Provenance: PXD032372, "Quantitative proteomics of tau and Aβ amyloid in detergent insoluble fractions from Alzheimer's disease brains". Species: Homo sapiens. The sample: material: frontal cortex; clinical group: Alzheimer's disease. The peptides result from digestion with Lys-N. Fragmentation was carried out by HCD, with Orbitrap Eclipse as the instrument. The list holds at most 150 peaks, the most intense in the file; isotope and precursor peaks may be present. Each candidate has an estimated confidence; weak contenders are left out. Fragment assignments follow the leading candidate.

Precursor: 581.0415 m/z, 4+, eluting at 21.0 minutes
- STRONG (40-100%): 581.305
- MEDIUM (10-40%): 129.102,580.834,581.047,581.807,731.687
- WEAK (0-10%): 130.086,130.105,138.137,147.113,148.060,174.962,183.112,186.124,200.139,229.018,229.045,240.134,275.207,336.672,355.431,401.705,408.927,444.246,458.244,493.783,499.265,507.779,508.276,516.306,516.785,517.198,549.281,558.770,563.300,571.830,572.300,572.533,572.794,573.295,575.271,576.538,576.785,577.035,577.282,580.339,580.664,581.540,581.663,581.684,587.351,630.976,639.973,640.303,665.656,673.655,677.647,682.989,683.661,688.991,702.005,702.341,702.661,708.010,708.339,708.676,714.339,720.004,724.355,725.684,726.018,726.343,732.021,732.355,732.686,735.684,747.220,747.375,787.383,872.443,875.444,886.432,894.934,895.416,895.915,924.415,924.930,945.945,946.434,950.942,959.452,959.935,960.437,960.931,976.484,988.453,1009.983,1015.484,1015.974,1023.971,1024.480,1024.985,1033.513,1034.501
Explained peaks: 147.113 y1 +K | 275.207 y2 +K | 708.010 y17+++ | 731.687 y18+++ +A | 200.139 b2 +KA | 875.444 b7 | 787.383 b13++ | 894.934 b15++ +QS | 959.452 b16++ +E | 639.973 b16+++ | 1023.971 b17++ +E | 682.989 b17+++ | 725.684 b18+++ +K | 129.102 y1-H2O | 130.086 y1-NH3 | 183.112 b2-NH3 | 458.244 b4-NH3 | 950.942 b16-NH3++ | 576.538 prec-H2O++++ | 576.785 prec-NH3++++ | 130.105 y1-H2O M+1 | 577.035 prec-NH3++++ M+1 | 577.282 prec-NH3++++ M+2 | 640.303 b16+++ M+1 | 708.339 y17+++ M+1 | 708.676 y17+++ M+2 | 726.018 b18+++ M+1 | 732.021 y18+++ M+1 | 732.355 y18+++ M+2 | 732.686 y18+++ M+3 | 1024.480 b17++ M+1 | 1024.985 b17++ M+2
Match: KAQFERDLQGRDEQSEEKK
Est. probability: 90%
Theoretical neutral mass: 2320.1408 Da
Matched intensity: 28%
From protein: Myosin-9 (MYH9, P35579)